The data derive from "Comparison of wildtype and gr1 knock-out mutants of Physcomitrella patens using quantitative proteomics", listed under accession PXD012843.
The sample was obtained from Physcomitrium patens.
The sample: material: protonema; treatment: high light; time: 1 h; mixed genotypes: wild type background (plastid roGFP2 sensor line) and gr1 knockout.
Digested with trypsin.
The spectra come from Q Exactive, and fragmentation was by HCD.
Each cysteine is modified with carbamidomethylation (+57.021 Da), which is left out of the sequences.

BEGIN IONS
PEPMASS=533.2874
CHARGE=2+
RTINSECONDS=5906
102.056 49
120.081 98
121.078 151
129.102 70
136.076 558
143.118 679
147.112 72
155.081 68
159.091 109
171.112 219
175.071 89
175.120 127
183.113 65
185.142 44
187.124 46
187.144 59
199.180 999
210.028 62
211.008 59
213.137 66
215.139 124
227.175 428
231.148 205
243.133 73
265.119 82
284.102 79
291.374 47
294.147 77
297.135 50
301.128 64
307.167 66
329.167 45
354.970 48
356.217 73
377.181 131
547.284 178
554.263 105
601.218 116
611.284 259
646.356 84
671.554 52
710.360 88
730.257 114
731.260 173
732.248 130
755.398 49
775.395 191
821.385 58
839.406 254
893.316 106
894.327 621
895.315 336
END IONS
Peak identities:
y1: 147.11
y2: 294.15
y4: 554.26
y5: 611.28
y6: 710.36
y7: 839.41
b2: 227.18
b3: 356.22
y1-H2O: 129.10
y5-CH4SO: 547.28
y6-CH4SO: 646.36
y7-CH4SO: 775.40
y7-H2O: 821.39
a2: 199.18
imm(E): 102.06
imm(Y): 136.08
Matches:
#1 LIEVGPYM(+15.99)K (prob. 0.99)
PTMs: oxidation on M8
Chemical formula: C49H80N10O14S
Calculated mass: 1064.5576 Da
Intensity explained: 43%
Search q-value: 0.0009
Protein match: Delta(24)-sterol reductase (LOC112284728, A9SWY7)
Species: Physcomitrium patens
Precursor neutral mass: 1064.560 Da